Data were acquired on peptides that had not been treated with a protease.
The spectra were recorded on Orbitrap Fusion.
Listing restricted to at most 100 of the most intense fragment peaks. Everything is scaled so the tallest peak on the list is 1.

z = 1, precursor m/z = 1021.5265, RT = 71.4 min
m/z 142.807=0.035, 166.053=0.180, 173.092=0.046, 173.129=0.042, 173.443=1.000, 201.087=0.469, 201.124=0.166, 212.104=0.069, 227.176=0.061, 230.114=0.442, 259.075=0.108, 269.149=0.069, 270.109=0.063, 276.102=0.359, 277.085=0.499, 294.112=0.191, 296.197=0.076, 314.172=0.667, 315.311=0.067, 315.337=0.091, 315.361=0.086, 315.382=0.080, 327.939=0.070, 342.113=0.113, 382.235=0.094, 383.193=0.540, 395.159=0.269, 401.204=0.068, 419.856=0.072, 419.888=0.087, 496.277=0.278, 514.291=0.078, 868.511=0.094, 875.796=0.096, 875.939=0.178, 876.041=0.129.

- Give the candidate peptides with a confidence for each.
  1. AELLSLTQM[Oxidation], probability 0.95

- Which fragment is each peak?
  [(166.053, "y1"), (173.092, "a2"), (201.087, "b2"), (230.114, "y2-CH4SO"), (276.102, "y2-H2O"), (294.112, "y2"), (314.172, "b3"), (395.159, "y3"), (496.277, "b5-H2O"), (514.291, "b5")]

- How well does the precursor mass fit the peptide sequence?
  The theoretical value, m/z 1021.5234, yields a relative error of +3.0 ppm.

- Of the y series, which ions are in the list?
  y1, y2 and y3.

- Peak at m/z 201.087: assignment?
  m/z 201.087, ion b2, the first 2 residues (AE), charge 1+.